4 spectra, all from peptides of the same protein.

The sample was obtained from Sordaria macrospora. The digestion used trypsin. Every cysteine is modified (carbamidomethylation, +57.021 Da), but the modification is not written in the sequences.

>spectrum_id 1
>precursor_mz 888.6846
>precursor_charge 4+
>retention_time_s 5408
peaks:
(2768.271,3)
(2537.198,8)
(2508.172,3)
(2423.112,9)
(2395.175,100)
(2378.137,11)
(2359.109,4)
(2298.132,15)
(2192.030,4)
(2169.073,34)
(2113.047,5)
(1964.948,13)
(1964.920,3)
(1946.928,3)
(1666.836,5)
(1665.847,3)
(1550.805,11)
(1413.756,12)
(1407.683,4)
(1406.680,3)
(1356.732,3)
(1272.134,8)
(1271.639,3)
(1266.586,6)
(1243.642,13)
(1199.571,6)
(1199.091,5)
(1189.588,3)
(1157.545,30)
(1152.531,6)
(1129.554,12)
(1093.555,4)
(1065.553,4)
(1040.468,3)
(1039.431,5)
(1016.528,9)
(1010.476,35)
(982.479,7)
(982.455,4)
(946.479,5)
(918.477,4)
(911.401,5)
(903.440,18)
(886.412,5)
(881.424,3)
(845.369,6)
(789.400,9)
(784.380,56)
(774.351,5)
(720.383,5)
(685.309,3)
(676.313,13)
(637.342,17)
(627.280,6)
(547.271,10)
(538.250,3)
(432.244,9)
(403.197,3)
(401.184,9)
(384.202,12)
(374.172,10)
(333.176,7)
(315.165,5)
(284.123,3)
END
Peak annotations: {"y3 +EGK": 333.176, "y4 +V": 432.244, "y5 +D": 547.271, "y6 +E": 676.313, "y7 +L": 789.400, "y8 +N": 903.440, "y9 +L": 1016.528, "y12 +GGL": 1243.642, "y13 +L": 1356.732, "y14 +G": 1413.756, "y15 +H": 1550.805, "y16 +D": 1665.847, "y18^2 +AV": 918.477, "y21 +GFE": 2169.073, "y22 +E": 2298.132, "y23 +P": 2395.175, "b3 +VFH": 384.202, "b6 +PGV": 637.342, "b7 +M(+15.99)": 784.380, "b8 +P": 881.424, "b9 +E": 1010.476, "b10 +F": 1157.545, "b23": 2423.112, "y3-18": 315.165, "y8-17": 886.412, "y23-17": 2378.137, "y23-17^2": 1189.588, "b7-64": 720.383, "b9-64": 946.479, "b23-64": 2359.109, "a9": 982.479, "a10": 1129.554, "internal PEG": 284.123, "internal PEF": 374.172, "internal PGVM(+15.99)": 401.184, "internal PGVM(+15.99)PE": 627.280}
Rank 1: VFHPGVM(+15.99)PEFPEGFEAVDHGLGGLLNLEDVEGK - confident

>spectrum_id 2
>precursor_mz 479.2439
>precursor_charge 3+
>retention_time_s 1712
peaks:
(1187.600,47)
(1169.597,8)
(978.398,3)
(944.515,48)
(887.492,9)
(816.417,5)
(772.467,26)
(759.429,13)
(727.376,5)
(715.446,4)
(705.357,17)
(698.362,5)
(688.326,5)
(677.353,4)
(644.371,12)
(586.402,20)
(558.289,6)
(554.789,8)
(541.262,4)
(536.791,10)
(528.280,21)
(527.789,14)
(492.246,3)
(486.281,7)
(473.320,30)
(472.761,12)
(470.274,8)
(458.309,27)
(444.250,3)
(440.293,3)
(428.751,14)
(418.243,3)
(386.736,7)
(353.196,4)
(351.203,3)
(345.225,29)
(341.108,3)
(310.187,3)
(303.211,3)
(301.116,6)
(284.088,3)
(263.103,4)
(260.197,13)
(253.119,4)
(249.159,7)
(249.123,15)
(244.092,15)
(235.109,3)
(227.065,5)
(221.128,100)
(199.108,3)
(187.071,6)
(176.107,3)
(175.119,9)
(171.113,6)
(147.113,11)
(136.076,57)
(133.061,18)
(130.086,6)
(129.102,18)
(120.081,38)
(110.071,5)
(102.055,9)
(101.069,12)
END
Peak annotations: {"y1 +K": 147.113, "y2 +R": 303.211, "y4 +GL": 473.320, "y5 +L": 586.402, "y6 +E": 715.446, "y7 +G": 772.467, "y7^2": 386.736, "y8 +D": 887.492, "y8^2": 444.250, "y9 +G": 944.515, "y9^2": 472.761, "y10^2 +Q": 536.791, "y11 +D": 1187.600, "b2 +TF": 249.123, "y1-18": 129.102, "y1-17": 130.086, "y10-18^2": 527.789, "y10-17^2": 528.280, "y11-18": 1169.597, "a2": 221.128, "internal LG": 171.113, "internal GE": 187.071, "internal FD-28": 235.109, "internal DQ": 244.092, "internal FD": 263.103, "internal DQG": 301.116, "immonium Q": 101.069, "immonium E": 102.055, "immonium F": 120.081}
Rank 1: TFDQGDGELGLRK - confident

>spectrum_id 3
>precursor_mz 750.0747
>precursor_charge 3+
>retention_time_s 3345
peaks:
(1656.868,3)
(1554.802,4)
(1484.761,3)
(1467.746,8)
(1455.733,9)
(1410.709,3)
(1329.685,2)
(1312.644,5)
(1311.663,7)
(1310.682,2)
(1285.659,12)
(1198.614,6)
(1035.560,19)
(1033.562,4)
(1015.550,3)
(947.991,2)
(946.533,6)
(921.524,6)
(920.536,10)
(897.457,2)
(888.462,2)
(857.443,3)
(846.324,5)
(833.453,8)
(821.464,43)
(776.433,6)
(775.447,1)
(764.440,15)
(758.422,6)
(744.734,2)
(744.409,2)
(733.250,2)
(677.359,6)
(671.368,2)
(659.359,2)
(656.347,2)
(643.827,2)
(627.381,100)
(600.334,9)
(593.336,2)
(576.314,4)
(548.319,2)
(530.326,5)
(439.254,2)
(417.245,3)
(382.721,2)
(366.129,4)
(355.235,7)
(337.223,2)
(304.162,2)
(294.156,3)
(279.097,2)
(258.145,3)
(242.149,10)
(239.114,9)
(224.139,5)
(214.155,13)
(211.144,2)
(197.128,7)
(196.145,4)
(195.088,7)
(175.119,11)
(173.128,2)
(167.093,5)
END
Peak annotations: {"y1 +R": 175.119, "y2 +E": 304.162, "y3 +L": 417.245, "y4 +L": 530.326, "y5 +P": 627.381, "y6 +H": 764.440, "y6^2": 382.721, "y7 +G": 821.464, "y8 +V": 920.536, "y9 +D": 1035.560, "y10 +Y": 1198.614, "y11 +S": 1285.659, "y13 +GL": 1455.733, "y14 +V": 1554.802, "b2 +QL": 242.149, "b3 +L": 355.235, "b5 +TH": 593.336, "b14": 1484.761, "y16-17^2": 888.462, "b2-18": 224.139, "b3-18": 337.223, "b4-17": 439.254, "b5-17": 576.314, "b6-17": 677.359, "b7-18": 775.447, "b7-17": 776.433, "b8-17": 833.453, "b9-17": 946.533, "b10-17": 1033.562, "b12-18": 1310.682, "b12-17": 1311.663, "b13-17": 1410.709, "b14-17": 1467.746, "a2": 214.155, "p-17^3": 744.409, "internal GH-28": 167.093, "internal GH": 195.088, "internal PL": 211.144, "internal TH": 239.114, "internal TVG": 258.145, "internal YD": 279.097, "internal VGH": 294.156, "internal SYD": 366.129}
Rank 1: QLLTHTVGLSYDVGHPLLER - confident

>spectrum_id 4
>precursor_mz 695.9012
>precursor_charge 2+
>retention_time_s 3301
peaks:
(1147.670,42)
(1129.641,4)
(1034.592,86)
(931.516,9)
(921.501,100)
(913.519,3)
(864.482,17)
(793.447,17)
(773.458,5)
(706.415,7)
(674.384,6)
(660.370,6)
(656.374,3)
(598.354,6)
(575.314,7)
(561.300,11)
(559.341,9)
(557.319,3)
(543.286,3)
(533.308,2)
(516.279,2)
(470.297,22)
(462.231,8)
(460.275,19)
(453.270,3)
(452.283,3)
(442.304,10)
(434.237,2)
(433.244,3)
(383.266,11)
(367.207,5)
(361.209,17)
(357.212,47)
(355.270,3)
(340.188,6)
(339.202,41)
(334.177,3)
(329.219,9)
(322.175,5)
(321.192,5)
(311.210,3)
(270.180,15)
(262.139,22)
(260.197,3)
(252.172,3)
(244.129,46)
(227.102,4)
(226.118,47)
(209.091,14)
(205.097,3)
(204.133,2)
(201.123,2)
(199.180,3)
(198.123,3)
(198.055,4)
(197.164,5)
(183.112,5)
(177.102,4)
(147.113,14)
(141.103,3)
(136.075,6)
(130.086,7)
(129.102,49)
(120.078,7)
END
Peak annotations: {"y1 +K": 147.113, "y2 +D": 262.139, "y3 +V": 361.209, "y4 +V": 460.275, "y5 +V": 559.341, "y6 +F": 706.415, "y7 +S": 793.447, "y8 +A": 864.482, "y9 +G": 921.501, "y10 +L": 1034.592, "y11 +L": 1147.670, "b2 +DK": 244.129, "b3 +L": 357.212, "b4 +L": 470.297, "b6 +GA": 598.354, "b9 +SFV": 931.516, "y1-18": 129.102, "y1-17": 130.086, "b2-18": 226.118, "b2-17": 227.102, "b3-18": 339.202, "b3-17": 340.188, "b4-18": 452.283, "b4-17": 453.270, "b9-18": 913.519, "a3": 329.219, "a4": 442.304, "internal SFV": 334.177, "internal KLL": 355.270, "internal SFVV": 433.244, "immonium F": 120.078}
Rank 1: DKLLGASFVVVDK - confident

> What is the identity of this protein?
Beta-lactamase-related domain-containing protein (SMACR_05655, A0A8S8ZLG5).

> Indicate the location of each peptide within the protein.
DKLLGASFVVVDK (25-37), QLLTHTVGLSYDVGHPLLER (138-157), TFDQGDGELGLRK (303-315), VFHPGVMPEFPEGFEAVDHGLGGLLNLEDVEGK (340-372).

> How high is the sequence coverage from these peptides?
They cover 79 of 437 residues (18%).